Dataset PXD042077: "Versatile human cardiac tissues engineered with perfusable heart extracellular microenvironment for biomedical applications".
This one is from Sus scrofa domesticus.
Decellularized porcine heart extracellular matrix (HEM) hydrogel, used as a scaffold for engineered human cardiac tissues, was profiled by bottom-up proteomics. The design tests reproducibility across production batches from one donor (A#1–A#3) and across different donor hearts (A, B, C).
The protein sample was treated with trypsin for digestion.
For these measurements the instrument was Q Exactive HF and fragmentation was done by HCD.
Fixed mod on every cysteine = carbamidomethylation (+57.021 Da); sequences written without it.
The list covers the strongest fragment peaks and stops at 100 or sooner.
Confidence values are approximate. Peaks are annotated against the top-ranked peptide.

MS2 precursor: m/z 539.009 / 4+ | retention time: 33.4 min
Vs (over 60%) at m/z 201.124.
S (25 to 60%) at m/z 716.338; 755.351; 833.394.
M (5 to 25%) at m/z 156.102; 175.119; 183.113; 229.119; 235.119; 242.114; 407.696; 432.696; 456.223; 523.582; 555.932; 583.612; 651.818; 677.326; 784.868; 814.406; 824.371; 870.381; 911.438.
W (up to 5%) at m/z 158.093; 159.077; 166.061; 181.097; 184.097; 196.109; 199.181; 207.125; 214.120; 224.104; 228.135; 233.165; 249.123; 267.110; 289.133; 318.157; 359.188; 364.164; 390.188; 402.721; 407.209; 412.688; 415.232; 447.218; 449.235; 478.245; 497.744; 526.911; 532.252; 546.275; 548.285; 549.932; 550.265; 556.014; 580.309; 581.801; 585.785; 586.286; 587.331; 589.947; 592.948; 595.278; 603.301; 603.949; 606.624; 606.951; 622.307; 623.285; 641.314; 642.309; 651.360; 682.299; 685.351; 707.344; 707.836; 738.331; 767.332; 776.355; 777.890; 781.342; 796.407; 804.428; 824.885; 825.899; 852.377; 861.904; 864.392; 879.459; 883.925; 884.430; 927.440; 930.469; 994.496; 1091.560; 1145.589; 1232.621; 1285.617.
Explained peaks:
y1: 175.119
y3: 407.209
y4: 478.245
y5: 641.314
y6: 755.351
y7: 870.381
y9^2+: 595.278
y10^2+: 651.818
y11^2+: 716.338
y12^2+: 784.868
y12^3+: 523.582
y13^2+: 833.394
y13^3+: 555.932
y14^2+: 883.925
y15^2+: 927.440
y16^3+: 642.309
b2: 229.119
y1-17: 158.093
y2-17: 289.133
y6-17: 738.331
y7-18: 852.377
y10-17: 1285.617
y12-17^2+: 776.355
y13-17^2+: 824.885
a2: 201.124
internal AS: 159.077
internal PH-28: 207.125
internal PH: 235.119
internal HE: 267.110
internal PHE: 364.164
internal LYRN[Deamidated]: 548.285
internal PHELYR: 796.407
y14^2+ isotope: 884.430
Peptide matches:
- DIASTPHELYRN[Deamidated]NYATMR: likely, 75%
- DIASTPHELYRNN[Deamidated]YATMR: unlikely, 20%
Too few site-determining ions to place the modification firmly.
Observed mass: 2152.007 Da